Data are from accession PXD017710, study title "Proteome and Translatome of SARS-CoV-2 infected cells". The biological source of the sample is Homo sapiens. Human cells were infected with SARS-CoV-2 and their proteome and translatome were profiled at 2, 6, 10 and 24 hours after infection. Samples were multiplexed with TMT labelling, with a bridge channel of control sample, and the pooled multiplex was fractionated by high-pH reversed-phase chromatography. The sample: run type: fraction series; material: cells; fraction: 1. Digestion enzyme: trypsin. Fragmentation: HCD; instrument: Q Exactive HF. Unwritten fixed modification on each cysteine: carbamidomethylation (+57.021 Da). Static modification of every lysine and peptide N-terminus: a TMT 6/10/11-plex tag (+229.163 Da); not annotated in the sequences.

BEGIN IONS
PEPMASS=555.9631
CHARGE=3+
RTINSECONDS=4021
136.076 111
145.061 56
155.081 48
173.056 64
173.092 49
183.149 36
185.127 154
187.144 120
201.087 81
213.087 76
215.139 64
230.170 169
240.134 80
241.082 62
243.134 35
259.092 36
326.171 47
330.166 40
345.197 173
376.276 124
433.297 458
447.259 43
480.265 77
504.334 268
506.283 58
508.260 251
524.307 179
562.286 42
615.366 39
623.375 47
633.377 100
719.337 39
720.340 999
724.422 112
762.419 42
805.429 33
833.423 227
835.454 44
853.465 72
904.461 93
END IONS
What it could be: {"DYPDLAEEAGK": 0.99}
PTMs: only the fixed ones | Elemental formula: C68[13C]8H118N14[15N]2O25 | Monoisotopic mass: 1664.8663 Da | Cleavages seen: 9 of 10 | Protein: Sterol carrier protein 2 (SCP2, P22307) | Position in protein: 34-44 | Observed mass: 1664.867 Da | Stretches of unproven order: P3-D4
Matched peaks:
376.276	y1
433.297	y2
504.334	y3
633.377	y4
762.419	y5
345.197	b1
508.260	b2
720.340	b4
833.423	b5
904.461	b6
615.366	y4-H2O
480.265	a2
805.429	a5
173.092	int. AE-CO
185.127	int. LA
201.087	int. AE
213.087	int. PD
241.082	int. EE-H2O
259.092	int. EE
326.171	int. PDL
136.076	imm(Y)
230.170	whole tag